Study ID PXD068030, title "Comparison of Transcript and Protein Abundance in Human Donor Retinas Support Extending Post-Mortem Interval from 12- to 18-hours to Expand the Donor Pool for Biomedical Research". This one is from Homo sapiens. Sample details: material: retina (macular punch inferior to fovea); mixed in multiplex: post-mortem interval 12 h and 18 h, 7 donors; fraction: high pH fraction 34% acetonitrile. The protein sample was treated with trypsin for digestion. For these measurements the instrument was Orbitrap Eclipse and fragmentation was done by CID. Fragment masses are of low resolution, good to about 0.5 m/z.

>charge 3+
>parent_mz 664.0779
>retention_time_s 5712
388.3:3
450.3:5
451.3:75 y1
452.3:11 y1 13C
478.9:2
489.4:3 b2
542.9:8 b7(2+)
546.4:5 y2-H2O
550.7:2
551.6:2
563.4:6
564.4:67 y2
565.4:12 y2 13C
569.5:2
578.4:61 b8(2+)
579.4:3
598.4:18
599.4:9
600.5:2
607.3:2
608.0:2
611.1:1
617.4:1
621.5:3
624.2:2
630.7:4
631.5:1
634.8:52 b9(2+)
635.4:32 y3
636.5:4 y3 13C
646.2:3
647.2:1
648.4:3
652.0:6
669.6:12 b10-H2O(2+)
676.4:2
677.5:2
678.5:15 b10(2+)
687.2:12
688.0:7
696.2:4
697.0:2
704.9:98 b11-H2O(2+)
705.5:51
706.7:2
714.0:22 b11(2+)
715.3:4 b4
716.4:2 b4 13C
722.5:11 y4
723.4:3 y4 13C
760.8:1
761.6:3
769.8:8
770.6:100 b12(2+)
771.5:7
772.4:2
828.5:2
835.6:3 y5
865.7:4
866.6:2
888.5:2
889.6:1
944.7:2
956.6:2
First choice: (tmtpro)-ALPELQQALSALK(tmtpro) (almost certain)
Mass error: -0.0 ppm; Cleavages seen: 8 of 12; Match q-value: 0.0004; Species: Homo sapiens; Measured neutral mass: 1989.212 Da; Order not fixed by the main ion series: A1-L2, P3-E4, L5-Q7